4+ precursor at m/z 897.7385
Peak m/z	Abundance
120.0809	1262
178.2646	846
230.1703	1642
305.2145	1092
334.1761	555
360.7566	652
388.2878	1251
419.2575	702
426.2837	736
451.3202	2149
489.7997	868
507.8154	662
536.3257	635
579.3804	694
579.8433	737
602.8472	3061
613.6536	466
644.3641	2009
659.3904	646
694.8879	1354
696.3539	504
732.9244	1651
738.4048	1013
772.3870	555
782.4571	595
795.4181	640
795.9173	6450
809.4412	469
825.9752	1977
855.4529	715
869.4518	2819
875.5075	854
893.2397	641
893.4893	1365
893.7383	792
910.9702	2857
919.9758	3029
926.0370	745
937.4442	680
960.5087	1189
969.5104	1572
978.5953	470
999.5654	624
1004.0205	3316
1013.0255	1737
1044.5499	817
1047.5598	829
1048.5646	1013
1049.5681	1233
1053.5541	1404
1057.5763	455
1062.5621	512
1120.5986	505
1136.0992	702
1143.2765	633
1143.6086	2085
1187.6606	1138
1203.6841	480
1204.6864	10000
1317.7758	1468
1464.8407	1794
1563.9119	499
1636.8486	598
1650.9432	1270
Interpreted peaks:
120.0809	Imm-F
305.2145	intact tag
334.1761	internal SVF
360.7566	y3++
419.2575	b1
426.2837	b2++
451.3202	y1
489.7997	y5++
507.8154	b3++
536.3257	b4++
579.8433	b5++
602.8472	y7++
644.3641	b6++
659.3904	y8++
694.8879	b7++
732.9244	y9++
738.4048	b8++
782.4571	y10++
795.9173	b9++
825.9752	y11++
869.4518	b10++
875.5075	y12++
893.2397	precursor-H2O++++
893.4893	precursor-NH3++++
893.7383	precursor-NH3++++ M+1
910.9702	b11-H2O++
919.9758	b11++
926.0370	y13++
960.5087	b12-H2O++
969.5104	b12++
978.5953	y5
999.5654	y14++
1004.0205	b13-H2O++
1013.0255	b13++
1048.5646	y15-NH3++
1053.5541	b14-H2O++
1062.5621	b14++
1136.0992	b15++
1187.6606	y7-NH3
1204.6864	y7
1317.7758	y8
1464.8407	y9
1563.9119	y10
1650.9432	y11
Putative IDs: {"[+304.2071]-NK[+304.2071]YGSETSDFTVSVFIPEEELRK[+304.2071]": "99%"}
Molecular formula: C143[13C]21H258N32[15N]6O50 | Theoretical neutral mass: 3586.9341 Da | Error: -2.6 ppm | Intensity explained: 81% | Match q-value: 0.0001 | Protein match: Myomesin-1 (Myom1, Q62234) | Taxon: Mus musculus | Residues whose order the peaks leave open: P17-E18, L21-R22

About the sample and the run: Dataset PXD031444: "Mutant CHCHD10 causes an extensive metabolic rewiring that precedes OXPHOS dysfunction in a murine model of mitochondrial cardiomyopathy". This one is from Mus musculus. Sample conditions: material: heart. Digestion was done with trypsin. Instrument = Orbitrap Fusion Lumos; fragmentation = HCD.